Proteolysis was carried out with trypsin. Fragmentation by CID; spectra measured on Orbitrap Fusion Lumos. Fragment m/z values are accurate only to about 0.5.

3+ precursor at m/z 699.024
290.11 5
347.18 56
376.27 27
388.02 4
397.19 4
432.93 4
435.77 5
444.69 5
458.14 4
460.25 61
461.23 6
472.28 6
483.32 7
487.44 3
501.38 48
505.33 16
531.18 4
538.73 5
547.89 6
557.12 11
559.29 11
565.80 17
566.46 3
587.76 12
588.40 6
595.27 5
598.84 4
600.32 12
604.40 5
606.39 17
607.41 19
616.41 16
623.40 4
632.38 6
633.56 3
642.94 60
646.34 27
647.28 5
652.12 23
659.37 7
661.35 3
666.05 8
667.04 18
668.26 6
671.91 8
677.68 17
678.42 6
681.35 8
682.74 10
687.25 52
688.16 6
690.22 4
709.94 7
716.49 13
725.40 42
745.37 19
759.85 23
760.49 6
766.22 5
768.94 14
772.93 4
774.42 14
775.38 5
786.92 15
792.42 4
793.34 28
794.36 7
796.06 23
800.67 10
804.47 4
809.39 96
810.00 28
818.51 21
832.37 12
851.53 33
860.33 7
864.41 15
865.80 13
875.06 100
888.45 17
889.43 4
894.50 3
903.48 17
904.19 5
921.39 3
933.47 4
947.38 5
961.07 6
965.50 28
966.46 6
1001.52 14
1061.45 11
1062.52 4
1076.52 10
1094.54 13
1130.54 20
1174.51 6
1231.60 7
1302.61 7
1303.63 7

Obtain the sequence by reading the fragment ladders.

Converting the precursor at m/z 699.024 (3+) to neutral mass gives 2094.050 Da.

y ions read from the C-terminal end; the starting point is water plus a proton (19.018):
y2 290.11: +271.09 = a gap consistent with D + R
y3 347.18: +57.07 = G
y4 460.25: +113.07 = L/I
y5 559.29: +99.04 = V
y6 646.34: +87.05 = S
y7 793.34: +147.00 = perhaps F, or M(+15.99)
y8 864.41: +71.07 = A
y9 965.50: +101.09 = T
y10 1094.54: +129.04 = E
From: last y ion; to: whole peptide (MH+); difference: 1000.52 = residues not identified by this step

b ladder, read from the N-terminal end, beginning with a proton (1.007):
b2 472.28: +471.27 = a gap consistent with E + L/I, or N + Q, after taking off the terminal +229.16
b3 600.32: +128.04 = Q
b4 687.25: +86.93 = S
b5 774.42: +87.17 = S
b6 888.45: +114.03 = N
b7 1001.52: +113.07 = L/I
b8 1130.54: +129.02 = E
b9 1231.60: +101.06 = T
b10 1302.61: +71.01 = A

The steps fix {471.27}QSSNLETA{147.00}SVLG{271.09}, where a mass stands for residues that they leave open. Mass does not tell L from I, so L stands for either.

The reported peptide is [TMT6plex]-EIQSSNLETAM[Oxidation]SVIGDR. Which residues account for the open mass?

471.27: [TMT6plex]-EI, 471.290 by calculation
147.00: M[Oxidation], 147.035 by calculation
271.09: DR, 271.128 by calculation
Calculated mass 2094.047 Da; observed 2094.050 Da.

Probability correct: 99%
Fragment matches: {"y2": 290.11, "y3": 347.18, "y7(2+)": 397.19, "y4": 460.25, "y4+i": 461.23, "b2": 472.28, "y9(2+)": 483.32, "b7(2+)": 501.38, "y10(2+)": 547.89, "y5": 559.29, "b8(2+)": 565.80, "b3": 600.32, "y11(2+)": 604.40, "b9-H2O(2+)": 607.41, "b9(2+)": 616.41, "b10-H2O(2+)": 642.94, "y6": 646.34, "y6+i": 647.28, "b10(2+)": 652.12, "y12(2+)": 661.35, "b4": 687.25, "b4+i": 688.16, "b11-H2O(2+)": 716.49, "b11(2+)": 725.40, "b12-H2O(2+)": 759.85, "b12(2+)": 768.94, "b5": 774.42, "y7": 793.34, "y7+i": 794.36, "b13-H2O(2+)": 809.39, "b13(2+)": 818.51, "y8": 864.41, "b14(2+)": 875.06, "b6": 888.45, "b6+i": 889.43, "b15(2+)": 903.48, "b16(2+)": 961.07, "y9": 965.50, "y9+i": 966.46, "b7": 1001.52, "y10-H2O": 1076.52, "y10": 1094.54, "b8": 1130.54, "b9": 1231.60, "b10": 1302.61}